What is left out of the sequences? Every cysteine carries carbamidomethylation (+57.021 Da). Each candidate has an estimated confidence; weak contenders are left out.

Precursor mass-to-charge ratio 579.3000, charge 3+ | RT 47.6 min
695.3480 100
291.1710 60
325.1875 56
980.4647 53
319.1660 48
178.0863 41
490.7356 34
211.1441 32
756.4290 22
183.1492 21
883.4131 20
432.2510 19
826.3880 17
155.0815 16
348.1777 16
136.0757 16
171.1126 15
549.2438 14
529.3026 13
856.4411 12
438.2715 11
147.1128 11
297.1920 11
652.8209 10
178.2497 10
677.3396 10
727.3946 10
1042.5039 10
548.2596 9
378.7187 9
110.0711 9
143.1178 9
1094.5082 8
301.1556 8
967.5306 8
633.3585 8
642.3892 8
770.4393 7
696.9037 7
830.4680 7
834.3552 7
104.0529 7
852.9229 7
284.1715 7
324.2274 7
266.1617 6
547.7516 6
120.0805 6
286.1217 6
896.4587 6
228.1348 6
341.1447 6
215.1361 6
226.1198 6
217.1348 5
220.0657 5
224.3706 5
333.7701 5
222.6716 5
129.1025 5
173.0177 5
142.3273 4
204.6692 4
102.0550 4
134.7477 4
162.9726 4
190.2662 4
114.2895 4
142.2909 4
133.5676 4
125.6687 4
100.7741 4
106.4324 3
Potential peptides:
* [+42.0106]-YILPINPGMPQDAHK - 90%
Modified residues: acetylation on the N-terminus
Error: +1.1 ppm
Matched intensity: 75%
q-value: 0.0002
Neutral mass: 1734.878 Da
Matched peaks:
y1 147.1128
y2 284.1715
y6 695.3480
y6^2 348.1777
y7 826.3880
y8 883.4131
y9 980.4647
y9^2 490.7356
y10 1094.5082
y10^2 547.7516
y12^2 652.8209
b2 319.1660
b3 432.2510
b4 529.3026
b5 642.3892
b6 756.4290
y1-H2O 129.1025
y2-H2O 266.1617
y6-H2O 677.3396
b2-H2O 301.1556
a1 178.0863
a2 291.1710
PG internal 155.0815
LP-CO internal 183.1492
LP internal 211.1441
PQ internal 226.1198
IN internal 228.1348
PGM internal 286.1217
ILP internal 324.2274
PIN internal 325.1875
PQD internal 341.1447
LPIN internal 438.2715
PQDAH internal 549.2438
Imm-M 104.0529
Imm-H 110.0711
Imm-Y 136.0757

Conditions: Species: Prevotella intermedia ATCC 25611 = DSM 20706. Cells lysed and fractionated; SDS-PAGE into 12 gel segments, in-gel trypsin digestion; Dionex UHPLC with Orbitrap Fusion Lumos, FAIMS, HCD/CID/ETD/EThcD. Sample conditions: strain: ATCC 25611. Proteolytic enzyme: trypsin. The instrument was Orbitrap Fusion Lumos.